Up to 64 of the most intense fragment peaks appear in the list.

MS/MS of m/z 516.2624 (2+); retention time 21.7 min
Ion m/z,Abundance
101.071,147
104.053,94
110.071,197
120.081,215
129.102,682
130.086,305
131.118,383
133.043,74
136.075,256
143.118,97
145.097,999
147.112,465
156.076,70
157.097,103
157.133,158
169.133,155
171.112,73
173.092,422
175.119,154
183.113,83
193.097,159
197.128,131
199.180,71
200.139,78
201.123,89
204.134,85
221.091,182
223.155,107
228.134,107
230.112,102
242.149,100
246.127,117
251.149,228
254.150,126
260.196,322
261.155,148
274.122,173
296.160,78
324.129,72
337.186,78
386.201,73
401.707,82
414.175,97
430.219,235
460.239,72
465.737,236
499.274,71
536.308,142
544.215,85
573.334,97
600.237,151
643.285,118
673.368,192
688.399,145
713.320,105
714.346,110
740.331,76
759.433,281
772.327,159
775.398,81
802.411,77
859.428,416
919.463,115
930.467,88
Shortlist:
1) TAGEHFELK (near certain, 99%)
Mods: none
Chemical formula: C46H70N12O15
Calculated monoisotopic mass: 1030.5084 Da
Precursor error: +1.8 ppm
Share of listed intensity explained: 52%
Stretches of unproven order: none
Marked peaks: 145.097 -> a(2); 129.102 -> y(1)-H2O; 147.112 -> y(1); 173.092 -> b(2); 859.428 -> y(7); 260.196 -> y(2); 130.086 -> y(1)-NH3; 465.737 -> y(8) 2+; 430.219 -> y(7) 2+; 120.081 -> immonium F; 110.071 -> immonium H; 673.368 -> y(5); 772.327 -> b(7); 536.308 -> y(4); 643.285 -> b(6); 230.112 -> b(3); 414.175 -> int. EHF; 930.467 -> y(8); 401.707 -> y(6) 2+; 337.186 -> y(5) 2+; 802.411 -> y(6); 324.129 -> int. GEH

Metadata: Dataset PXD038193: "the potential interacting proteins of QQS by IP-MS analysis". The origin of the sample is Arabidopsis thaliana. Sample conditions: material: anthers; time: flower stage 12-15; genotype: QQS overexpression (35S:QQS-GFP); extract: anti-GFP immunoprecipitation. Digestion was done with trypsin. Spectra were acquired by HCD fragmentation; the instrument was LTQ.